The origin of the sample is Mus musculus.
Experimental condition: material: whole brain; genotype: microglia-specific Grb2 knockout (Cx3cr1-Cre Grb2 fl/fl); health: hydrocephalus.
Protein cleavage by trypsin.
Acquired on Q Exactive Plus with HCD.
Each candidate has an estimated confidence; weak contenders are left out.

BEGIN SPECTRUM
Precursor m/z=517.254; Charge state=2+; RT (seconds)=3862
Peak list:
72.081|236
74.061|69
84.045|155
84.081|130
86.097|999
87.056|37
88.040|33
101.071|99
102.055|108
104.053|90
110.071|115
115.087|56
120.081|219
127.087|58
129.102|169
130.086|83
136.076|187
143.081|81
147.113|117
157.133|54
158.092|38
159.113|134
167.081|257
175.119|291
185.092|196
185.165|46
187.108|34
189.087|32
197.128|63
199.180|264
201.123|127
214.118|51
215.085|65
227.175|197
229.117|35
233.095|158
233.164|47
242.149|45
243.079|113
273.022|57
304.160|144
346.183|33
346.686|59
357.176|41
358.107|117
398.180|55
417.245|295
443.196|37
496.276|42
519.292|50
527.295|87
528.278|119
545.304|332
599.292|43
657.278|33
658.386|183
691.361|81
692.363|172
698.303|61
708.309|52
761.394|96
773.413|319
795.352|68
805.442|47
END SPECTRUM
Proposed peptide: EMDLQIER
Estimated confidence: almost certain, 99%
Next best: none close
Modifications: none; Chemical formula: C42H72N12O16S; Bond coverage: 6 of 7; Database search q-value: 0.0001; Organism: Mus musculus; Residues whose order the peaks leave open: E1-M2
Ions assigned:
* 175.119 = y1
* 304.160 = y2
* 417.245 = y3
* 545.304 = y4
* 658.386 = y5
* 773.413 = y6
* 158.092 = y1-NH3
* 527.295 = y4-H2O
* 528.278 = y4-NH3
* 243.079 = b2-H2O
* 358.107 = b3-H2O
* 102.055 = a1
* 233.095 = a2
* 201.123 = internal-DL-CO
* 229.117 = internal-DL
* 242.149 = internal-LQ
* 357.176 = internal-DLQ
* 84.045 = imm. E-H2O
* 86.097 = imm. L/I
* 88.040 = imm. D
* 101.071 = imm. Q
* 104.053 = imm. M